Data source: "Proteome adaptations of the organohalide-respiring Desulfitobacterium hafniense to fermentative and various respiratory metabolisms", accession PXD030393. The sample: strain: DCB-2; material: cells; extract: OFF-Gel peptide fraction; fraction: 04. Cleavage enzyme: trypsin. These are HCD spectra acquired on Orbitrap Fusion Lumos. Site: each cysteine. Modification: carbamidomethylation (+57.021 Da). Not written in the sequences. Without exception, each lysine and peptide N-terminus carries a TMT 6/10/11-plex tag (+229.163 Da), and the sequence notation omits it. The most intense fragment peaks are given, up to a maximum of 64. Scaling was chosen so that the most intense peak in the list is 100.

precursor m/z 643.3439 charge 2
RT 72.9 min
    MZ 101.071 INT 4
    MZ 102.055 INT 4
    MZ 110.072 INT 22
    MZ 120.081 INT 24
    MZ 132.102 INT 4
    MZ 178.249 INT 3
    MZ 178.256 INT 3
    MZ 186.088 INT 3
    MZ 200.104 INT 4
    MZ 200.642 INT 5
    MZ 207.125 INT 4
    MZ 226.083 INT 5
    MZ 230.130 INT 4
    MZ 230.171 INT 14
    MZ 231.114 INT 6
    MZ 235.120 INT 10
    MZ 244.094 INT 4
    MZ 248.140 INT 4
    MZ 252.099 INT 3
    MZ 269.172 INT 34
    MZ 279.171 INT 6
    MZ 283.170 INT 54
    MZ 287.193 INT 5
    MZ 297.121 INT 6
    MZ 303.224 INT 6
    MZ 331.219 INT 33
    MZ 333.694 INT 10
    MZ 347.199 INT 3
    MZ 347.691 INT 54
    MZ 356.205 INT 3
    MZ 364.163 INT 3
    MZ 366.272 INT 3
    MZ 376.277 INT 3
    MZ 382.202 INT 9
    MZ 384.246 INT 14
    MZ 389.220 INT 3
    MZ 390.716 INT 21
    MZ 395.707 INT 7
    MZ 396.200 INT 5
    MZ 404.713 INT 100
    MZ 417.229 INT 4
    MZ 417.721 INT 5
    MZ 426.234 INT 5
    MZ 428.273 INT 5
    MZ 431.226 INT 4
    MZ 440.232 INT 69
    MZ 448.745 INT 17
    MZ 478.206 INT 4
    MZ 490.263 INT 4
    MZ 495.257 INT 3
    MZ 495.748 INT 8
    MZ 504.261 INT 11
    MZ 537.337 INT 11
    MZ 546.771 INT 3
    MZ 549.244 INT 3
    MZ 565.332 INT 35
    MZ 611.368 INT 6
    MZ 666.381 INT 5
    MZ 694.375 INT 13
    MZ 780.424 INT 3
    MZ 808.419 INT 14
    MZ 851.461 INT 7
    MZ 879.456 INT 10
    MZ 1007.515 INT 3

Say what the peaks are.
y1 132.102 | y2 279.171 | b1 331.219 | b2 428.273 | b3 565.332 | b4 694.375 | b4(2+) 347.691 | b5 808.419 | b5(2+) 404.713 | b6 879.456 | b6(2+) 440.232 | b7 1007.515 | b7(2+) 504.261 | y3-H2O 389.220 | b5-H2O(2+) 395.707 | b5-NH3(2+) 396.200 | b6-H2O(2+) 431.226 | b7-H2O(2+) 495.257 | b7-NH3(2+) 495.748 | a1 303.224 | a3 537.337 | a4 666.381 | a5 780.424 | a6 851.461 | internal NA 186.088 | internal AQ 200.104 | internal PH-CO 207.125 | internal EN-H2O 226.083 | internal PH 235.120 | internal EN 244.094 | internal PHE 364.163 | internal PHEN 478.206 | internal PHENA 549.244 | immonium Q 101.071 | immonium E 102.055 | immonium H 110.072 | immonium F 120.081 | cleaved tag 230.171

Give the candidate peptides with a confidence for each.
{"TPHENAQFL": "99%"}

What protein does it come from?
Glutamine synthetase catalytic region (Dhaf_1327, B8G265), residues 339 to 347 (shared; other genes: 1).